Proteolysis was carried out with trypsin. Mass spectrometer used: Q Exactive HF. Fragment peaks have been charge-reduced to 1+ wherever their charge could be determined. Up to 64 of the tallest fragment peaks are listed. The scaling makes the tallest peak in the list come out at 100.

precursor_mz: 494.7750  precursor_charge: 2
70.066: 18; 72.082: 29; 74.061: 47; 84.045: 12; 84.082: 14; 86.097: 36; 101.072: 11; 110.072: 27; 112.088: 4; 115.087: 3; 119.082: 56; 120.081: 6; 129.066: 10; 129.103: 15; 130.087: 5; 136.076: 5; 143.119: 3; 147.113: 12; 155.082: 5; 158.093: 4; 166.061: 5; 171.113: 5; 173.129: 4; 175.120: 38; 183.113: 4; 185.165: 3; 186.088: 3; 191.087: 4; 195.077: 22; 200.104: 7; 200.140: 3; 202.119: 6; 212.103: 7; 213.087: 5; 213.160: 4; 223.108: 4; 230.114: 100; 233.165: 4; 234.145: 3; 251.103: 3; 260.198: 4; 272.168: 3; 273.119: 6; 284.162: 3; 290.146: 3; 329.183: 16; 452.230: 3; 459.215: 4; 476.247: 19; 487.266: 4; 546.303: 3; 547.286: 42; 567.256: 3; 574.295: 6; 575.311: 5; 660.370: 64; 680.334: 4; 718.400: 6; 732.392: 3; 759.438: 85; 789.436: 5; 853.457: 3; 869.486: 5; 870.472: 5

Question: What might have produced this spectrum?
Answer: {"TQVLASVDR": "99%"}

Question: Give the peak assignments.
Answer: 230.114 b2 | 759.438 y7 | 660.370 y6 | 74.061 a1 | 547.286 y5 | 175.120 y1 | 86.097 imm L/I | 72.082 imm V | 476.247 y4 | 329.183 b3 | 84.045 imm Q-NH3 | 101.072 imm Q | 212.103 b2-H2O | 273.119 y2-NH3 | 202.119 a2 | 870.472 y8-NH3 | 213.087 b2-NH3 | 869.486 y8-H2O | 158.093 y1-NH3 | 112.088 imm R-NH3 | 213.160 internal-VL | 290.146 y2 | 185.165 internal-VL-CO